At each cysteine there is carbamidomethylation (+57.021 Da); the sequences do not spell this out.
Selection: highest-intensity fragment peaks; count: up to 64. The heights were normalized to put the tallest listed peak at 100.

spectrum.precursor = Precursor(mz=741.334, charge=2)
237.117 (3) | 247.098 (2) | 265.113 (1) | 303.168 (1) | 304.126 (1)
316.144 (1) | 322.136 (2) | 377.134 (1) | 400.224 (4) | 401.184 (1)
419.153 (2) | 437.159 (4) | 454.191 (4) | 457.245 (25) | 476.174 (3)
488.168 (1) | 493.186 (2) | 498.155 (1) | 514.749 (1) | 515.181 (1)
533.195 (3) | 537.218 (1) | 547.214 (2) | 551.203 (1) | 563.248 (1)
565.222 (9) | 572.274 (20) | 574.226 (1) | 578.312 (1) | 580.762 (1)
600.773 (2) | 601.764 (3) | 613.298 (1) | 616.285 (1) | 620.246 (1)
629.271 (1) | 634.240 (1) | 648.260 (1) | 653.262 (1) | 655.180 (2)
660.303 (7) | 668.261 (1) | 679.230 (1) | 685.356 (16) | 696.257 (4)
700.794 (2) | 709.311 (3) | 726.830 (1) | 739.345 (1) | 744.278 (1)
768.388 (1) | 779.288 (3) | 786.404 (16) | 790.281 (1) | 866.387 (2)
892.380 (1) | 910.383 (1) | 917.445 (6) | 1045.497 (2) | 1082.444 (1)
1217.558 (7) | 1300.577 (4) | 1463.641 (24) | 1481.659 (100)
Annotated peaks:
* 1481.659 = prec
* 457.245 = y_4
* 572.274 = y_5
* 685.356 = y_6
* 786.404 = y_7
* 565.222 = b_5
* 1217.558 = y_11
* 917.445 = y_8
* 1300.577 = y_12-H2O
* 437.159 = b_4
* 400.224 = y_3
* 696.257 = b_6
* 237.117 = a_2
* 779.288 = b_7-H2O
* 476.174 = int. DQMT
* 1045.497 = y_9
* 419.153 = b_4-H2O
* 322.136 = b_3
* 547.214 = b_5-H2O
* 600.773 = y_11-NH3²⁺
* 892.380 = b_8-H2O
* 1082.444 = b_10
* 303.168 = y_2
* 265.113 = b_2
* 580.762 = y_10²⁺
* 304.126 = b_3-H2O
* 679.230 = b_6-NH3
* 668.261 = a_6
* 768.388 = y_7-H2O
* 514.749 = y_9-NH3²⁺
* 910.383 = b_8
First choice: YTGDQMTLDGPQR
P(correct): 0.99
Other contenders: nothing close
Formula: C61H96N18O23S
Theoretical neutral mass: 1480.6616 Da
Matched intensity: 76%
Bonds covered: 10 of 12
Neutral mass: 1480.653 Da
Cleavage: one end was not made by the enzyme
Order not fixed by the main ion series: Y1-T2, Q12-R13

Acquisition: Cleavage enzyme: trypsin.